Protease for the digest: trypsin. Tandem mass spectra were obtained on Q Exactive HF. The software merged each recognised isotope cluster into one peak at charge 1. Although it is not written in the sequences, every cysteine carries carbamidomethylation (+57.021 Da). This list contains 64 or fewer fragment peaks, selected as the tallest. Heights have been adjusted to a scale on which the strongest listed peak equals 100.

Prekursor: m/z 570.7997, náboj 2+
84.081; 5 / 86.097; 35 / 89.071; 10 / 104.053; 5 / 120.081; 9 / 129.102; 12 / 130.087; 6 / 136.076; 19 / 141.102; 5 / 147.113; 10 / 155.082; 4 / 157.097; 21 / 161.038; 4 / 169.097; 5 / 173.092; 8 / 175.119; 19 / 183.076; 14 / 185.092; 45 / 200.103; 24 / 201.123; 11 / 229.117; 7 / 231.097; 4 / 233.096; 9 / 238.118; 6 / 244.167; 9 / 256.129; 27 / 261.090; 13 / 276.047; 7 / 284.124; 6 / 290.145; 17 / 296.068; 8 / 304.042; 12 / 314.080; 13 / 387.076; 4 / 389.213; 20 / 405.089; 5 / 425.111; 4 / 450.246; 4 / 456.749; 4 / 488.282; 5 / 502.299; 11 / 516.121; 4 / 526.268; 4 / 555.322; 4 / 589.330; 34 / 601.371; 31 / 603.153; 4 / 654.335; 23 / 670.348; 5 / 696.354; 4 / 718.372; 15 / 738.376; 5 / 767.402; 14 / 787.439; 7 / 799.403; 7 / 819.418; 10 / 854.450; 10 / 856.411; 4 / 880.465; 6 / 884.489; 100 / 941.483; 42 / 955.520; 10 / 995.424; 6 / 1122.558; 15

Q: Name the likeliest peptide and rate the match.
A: {"AQSSLGFFQR": 0.90}

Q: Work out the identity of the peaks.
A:
ion	m/z
y8	941.483
imm. L/I	86.097
b2	200.103
y5	654.335
y1	175.119
b2-NH3	183.076
y7	854.450
imm. F	120.081
y3	450.246
b6-H2O	526.268

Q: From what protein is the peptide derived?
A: Type II inositol polyphosphate 5-phosphatase 15 (IP5P15, Q84W55), residues 371 to 380 (shared; other genes: 3).

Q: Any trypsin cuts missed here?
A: None present.

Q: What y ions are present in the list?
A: y1, y3, y5, y7 and y8.

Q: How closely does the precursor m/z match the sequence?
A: Error in ppm: +10.9 (calculated m/z 570.7935).